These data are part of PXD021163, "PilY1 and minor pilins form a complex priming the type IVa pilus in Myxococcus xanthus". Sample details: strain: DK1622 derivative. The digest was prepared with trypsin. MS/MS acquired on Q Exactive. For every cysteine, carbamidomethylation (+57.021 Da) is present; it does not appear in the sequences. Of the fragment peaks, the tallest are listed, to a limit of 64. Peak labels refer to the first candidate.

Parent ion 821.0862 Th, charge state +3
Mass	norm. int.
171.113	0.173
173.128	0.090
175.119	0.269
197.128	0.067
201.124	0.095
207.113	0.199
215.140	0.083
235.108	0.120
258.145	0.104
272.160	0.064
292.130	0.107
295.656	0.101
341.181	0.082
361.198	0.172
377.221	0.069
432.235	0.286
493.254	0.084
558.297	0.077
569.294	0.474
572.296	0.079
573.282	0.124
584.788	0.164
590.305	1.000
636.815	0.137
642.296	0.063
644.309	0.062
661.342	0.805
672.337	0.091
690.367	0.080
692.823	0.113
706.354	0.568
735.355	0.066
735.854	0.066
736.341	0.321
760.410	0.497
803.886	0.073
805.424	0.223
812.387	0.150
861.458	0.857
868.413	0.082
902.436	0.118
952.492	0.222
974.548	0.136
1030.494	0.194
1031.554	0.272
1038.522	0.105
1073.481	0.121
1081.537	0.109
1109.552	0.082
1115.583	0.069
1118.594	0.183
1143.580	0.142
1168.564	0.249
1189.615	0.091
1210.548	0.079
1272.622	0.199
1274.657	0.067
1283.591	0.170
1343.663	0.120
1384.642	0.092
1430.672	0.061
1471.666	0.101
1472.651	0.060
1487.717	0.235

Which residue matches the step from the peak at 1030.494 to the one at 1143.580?
Gap of 113.086 observed, consistent with residue mass 113.084 for leucine or isoleucine (L/I).

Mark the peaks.
175.119 y1
493.254 y4
590.305 y5
295.656 y5^2
661.342 y6
760.410 y7
861.458 y8
974.548 y9
1118.594 y11
235.108 b2
292.130 b3
902.436 b8
1030.494 b9
1143.580 b10
572.296 b10^2
1272.622 b11
636.815 b11^2
1343.663 b12
672.337 b12^2
1487.717 b14
573.282 y5-NH3
735.355 b14-H2O^2
735.854 b14-NH3^2
207.113 a2
1115.583 a10
171.113 int(GI)
173.128 int(TV-CO)
197.128 int(IT-H2O)
201.124 int(TV)
215.140 int(IT)
258.145 int(SGI)
272.160 int(GIT)

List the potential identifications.
YAGIERPDQIEASGITVAPGFNR, probability 99%

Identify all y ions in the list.
y1, y4, y5, y6, y7, y8, y9 and y11.

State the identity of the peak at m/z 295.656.
You are looking at y5^2 at m/z 295.656, which corresponds to the last 5 residues (PGFNR), charge 2+.